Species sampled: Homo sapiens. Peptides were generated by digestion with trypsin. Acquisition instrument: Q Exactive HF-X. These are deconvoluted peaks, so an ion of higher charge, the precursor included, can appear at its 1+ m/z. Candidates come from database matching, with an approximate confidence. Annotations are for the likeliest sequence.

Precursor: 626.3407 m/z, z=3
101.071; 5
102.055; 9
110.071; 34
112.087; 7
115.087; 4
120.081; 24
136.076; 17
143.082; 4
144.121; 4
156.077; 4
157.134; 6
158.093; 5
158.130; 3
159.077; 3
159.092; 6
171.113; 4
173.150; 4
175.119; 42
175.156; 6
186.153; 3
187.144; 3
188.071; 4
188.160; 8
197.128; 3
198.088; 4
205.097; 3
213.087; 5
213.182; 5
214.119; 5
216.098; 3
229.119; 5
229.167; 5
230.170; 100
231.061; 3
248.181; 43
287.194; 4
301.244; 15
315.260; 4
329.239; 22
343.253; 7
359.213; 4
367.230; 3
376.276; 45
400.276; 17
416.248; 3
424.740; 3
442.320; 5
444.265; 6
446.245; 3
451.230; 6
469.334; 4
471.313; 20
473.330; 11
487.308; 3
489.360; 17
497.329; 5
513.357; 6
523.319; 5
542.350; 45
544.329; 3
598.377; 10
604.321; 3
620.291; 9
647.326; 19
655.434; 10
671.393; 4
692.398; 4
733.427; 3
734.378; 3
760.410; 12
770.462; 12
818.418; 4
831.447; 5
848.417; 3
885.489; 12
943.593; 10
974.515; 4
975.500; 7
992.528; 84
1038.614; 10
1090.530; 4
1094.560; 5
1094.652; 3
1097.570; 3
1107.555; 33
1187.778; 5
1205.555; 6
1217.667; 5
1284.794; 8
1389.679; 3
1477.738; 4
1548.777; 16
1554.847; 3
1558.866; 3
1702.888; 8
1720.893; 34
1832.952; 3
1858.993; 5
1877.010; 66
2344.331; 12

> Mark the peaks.
E immonium 102.055 | R-NH3 immonium 112.087 | F immonium 120.081 | y1-NH3 158.093 | y1 175.119 | int. GSA-H2O 198.088 | int. AAA 214.119 | int. GSA 216.098 | cleaved tag 230.170 | a1 301.244 | b1 329.239 | b2 400.276 | y7^2 424.740 | y3 451.230 | b3 471.313 | b4 542.350 | y5-NH3 647.326 | b5 655.434 | y6-NH3 760.410 | b6 770.462 | y7-NH3 831.447 | b7 885.489 | y9-H2O 974.515 | y9-NH3 975.500 | y9 992.528 | y10-NH3 1090.530 | y10 1107.555 | y11-NH3 1205.555 | y13-NH3 1389.679 | y14 1477.738 | y15 1548.777 | b15 1702.888 | p 1877.010

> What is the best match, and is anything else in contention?
(tmt)-VAAALDDGSALGRFER - confident

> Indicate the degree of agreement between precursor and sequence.
The calculated m/z equals 626.3408; accordingly, the error equals -0.2 ppm.

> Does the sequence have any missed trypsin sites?
No cut occurred after R13, so the count is 1.

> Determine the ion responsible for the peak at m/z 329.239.
Identity of m/z 329.239: b1 - the first residue (V), charge 1+.